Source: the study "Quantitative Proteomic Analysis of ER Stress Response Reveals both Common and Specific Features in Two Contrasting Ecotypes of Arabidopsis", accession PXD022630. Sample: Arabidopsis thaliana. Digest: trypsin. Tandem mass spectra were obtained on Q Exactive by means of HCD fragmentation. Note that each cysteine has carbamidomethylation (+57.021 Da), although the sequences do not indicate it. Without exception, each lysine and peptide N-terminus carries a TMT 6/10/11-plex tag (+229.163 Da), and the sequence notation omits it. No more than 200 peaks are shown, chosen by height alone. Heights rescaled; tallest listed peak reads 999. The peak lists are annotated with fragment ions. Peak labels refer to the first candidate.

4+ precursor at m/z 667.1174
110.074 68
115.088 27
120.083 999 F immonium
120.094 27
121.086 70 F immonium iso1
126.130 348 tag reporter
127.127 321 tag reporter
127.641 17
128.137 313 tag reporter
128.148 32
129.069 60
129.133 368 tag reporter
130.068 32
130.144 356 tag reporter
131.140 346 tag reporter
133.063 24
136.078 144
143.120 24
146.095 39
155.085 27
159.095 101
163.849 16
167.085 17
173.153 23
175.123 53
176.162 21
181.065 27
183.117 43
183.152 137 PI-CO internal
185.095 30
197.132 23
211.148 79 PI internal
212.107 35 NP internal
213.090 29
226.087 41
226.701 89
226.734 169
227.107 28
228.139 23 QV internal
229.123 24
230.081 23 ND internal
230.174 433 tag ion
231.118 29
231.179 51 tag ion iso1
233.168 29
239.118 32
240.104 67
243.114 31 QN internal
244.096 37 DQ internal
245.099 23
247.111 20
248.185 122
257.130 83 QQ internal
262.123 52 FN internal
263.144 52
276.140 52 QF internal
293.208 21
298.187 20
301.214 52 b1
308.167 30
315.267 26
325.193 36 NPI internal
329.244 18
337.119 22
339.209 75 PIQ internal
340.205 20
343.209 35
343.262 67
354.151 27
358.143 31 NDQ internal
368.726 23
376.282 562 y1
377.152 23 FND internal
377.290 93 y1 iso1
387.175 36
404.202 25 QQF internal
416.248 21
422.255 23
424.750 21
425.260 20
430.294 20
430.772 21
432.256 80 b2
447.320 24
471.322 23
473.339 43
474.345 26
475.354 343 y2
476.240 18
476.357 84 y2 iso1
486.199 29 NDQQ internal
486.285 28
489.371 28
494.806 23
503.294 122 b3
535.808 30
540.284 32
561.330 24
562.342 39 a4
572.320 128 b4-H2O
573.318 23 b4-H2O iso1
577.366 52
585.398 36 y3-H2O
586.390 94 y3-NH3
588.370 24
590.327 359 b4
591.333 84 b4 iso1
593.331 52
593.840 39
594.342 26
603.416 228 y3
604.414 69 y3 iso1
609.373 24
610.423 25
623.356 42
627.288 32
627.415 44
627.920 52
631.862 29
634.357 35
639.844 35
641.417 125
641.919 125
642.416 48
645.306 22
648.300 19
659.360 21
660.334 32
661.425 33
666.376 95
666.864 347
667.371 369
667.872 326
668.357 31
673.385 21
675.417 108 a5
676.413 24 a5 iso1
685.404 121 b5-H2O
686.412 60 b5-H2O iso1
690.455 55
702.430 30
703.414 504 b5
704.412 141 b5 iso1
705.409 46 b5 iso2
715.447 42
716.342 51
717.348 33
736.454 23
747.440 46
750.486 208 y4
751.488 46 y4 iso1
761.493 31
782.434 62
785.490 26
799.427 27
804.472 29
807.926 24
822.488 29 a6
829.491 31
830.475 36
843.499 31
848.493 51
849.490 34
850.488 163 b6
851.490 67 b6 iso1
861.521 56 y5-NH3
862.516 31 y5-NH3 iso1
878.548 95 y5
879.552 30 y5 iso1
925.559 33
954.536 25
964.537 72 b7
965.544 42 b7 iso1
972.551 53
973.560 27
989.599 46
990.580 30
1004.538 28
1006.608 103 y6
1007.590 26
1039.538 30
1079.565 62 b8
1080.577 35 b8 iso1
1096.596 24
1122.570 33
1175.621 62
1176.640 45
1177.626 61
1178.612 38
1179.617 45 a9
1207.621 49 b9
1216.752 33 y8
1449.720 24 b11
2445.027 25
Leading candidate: AMASLFNDQQNPIQQFQVK (0.99)
Chemical formula: C113[13C]8H191N29[15N]2O34S | Theoretical neutral mass: 2664.4100 Da | Error: +11.4 ppm | Backbone bonds with an ion: 16 of 18 | Observed mass: 2664.440 Da | Specificity: one end was not made by the enzyme | Order not shown by the fragments: Q10-N11, P12-I13